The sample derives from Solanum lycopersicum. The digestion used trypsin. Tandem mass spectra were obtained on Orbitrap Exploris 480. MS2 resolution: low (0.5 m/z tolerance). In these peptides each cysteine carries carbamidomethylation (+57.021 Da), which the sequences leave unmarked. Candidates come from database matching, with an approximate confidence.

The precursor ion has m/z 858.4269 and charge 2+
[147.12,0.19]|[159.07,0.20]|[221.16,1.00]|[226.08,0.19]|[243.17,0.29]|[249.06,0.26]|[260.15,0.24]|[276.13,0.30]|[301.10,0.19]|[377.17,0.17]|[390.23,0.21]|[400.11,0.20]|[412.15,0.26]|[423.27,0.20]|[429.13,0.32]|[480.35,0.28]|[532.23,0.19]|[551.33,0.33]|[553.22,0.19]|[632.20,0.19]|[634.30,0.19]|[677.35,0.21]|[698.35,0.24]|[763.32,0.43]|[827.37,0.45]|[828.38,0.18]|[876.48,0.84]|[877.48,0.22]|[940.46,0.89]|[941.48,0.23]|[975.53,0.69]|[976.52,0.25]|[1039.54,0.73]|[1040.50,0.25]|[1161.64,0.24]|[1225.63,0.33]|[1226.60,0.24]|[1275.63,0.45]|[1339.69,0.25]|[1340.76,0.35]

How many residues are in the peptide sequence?
The peptide has 14 residues.

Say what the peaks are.
147.12 is y1 +K, 260.15 is y2 +L, 423.27 is y3 +Y, 480.35 is y4 +G, 551.33 is y5 +A, 698.35 is y6 +M[+15.9949], 827.37 is y7 +E, 940.46 is y8 +L, 1039.54 is y9 +V, 1225.63 is y10 +W, 1339.69 is y11 +N, 249.06 is b2 +TF, 377.17 is b3 +Q, 677.35 is b5 +NW, 243.17 is y2-NH3, 1275.63 is b11-H2O, 221.16 is a2, 159.07 is W immonium, 828.38 is y7 13C, 941.48 is y8 13C, 1040.50 is y9 13C, 1226.60 is y10 13C

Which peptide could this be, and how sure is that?
1) TFQNWVLEM[+15.9949]AGYLK [99%]

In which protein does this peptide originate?
Mannan endo-1,4-beta-mannosidase 4 (MAN4, Q8L5J1), residues 215 to 228; it is shared, with other genes numbering 1.